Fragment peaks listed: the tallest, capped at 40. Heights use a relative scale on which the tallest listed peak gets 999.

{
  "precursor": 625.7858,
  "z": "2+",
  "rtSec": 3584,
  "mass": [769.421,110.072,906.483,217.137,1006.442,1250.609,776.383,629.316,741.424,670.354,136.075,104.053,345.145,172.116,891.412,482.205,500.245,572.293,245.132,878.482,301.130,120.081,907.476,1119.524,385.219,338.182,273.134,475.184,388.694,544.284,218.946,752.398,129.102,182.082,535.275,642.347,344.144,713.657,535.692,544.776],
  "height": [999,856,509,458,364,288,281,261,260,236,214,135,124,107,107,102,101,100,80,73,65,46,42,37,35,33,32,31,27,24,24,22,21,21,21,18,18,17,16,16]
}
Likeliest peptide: MLDDFGPHRY (confidence 99%)
Modifications: none; Chemical formula: C56H79N15O16S; Monoisotopic mass: 1249.5550 Da; Mass error: +1.6 ppm; Explained intensity: 49%; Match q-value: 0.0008; Organism: Homo sapiens; Stretches of unproven order: P7-H8
Fragment ions: 104.05 -> imm M; 110.07 -> imm H; 120.08 -> imm F; 136.08 -> imm Y; 182.08 -> y1; 217.14 -> a2; 245.13 -> b2; 338.18 -> y2; 344.14 -> internal LDD; 388.69 -> y6^2+; 475.18 -> b4; 572.29 -> y4; 629.32 -> y5; 776.38 -> y6; 891.41 -> y7; 1006.44 -> y8; 1119.52 -> y9

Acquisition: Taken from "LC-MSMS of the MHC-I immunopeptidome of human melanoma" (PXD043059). The sample was prepared from Homo sapiens. Experimental condition: extract: MHC class I immunoprecipitated peptides. The peptides were not produced by a protease digestion step. What were the spectra measured on? orbitrap.